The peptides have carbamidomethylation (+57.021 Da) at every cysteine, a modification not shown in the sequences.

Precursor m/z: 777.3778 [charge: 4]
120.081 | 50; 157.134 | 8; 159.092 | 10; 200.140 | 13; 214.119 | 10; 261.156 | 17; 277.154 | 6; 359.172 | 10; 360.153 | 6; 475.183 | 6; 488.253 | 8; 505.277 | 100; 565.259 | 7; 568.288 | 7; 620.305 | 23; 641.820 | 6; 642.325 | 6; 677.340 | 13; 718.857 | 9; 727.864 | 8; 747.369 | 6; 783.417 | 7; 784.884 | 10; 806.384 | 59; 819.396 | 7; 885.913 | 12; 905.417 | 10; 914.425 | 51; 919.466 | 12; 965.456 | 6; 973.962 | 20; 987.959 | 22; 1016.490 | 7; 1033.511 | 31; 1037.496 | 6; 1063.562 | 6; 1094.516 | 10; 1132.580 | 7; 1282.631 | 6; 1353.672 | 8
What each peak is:
  120.081 F immonium
  157.134 a2
  159.092 W immonium
  214.119 internal VN
  261.156 y2
  359.172 internal PFN
  360.153 internal DPF
  488.253 y4-NH3
  505.277 y4
  568.288 b10++
  620.305 y5
  641.820 b11++
  642.325 b11++ iso1
  677.340 b12++
  718.857 b13-H2O++
  727.864 b13++
  747.369 b14-H2O++
  783.417 b7
  784.884 b15++
  806.384 y6
  819.396 b16-H2O++
  885.913 b17++
  905.417 b18-H2O++
  914.425 b18++
  919.466 y7
  987.959 b19++
  1033.511 y8
  1037.496 b20++
  1094.516 b21++
  1132.580 y9
  1282.631 b11
  1353.672 b12
Best match: AISFHNIHNTFATGGSDGFVNIWDPFNK 0.99
Molecular formula: C143H200N38O41 | Calculated monoisotopic mass: 3105.4733 Da | Error: +2.8 ppm | Source protein: Mitotic checkpoint protein BUB3 (BUB3, O43684) | Position in protein: 239-266 | Organism: Homo sapiens | Precursor neutral mass: 3105.482 Da | Stretches of unproven order: A1-I7, H8-T10, S16-D17, P25-F26, N27-K28

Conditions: organism=Homo sapiens. Fragmented using HCD.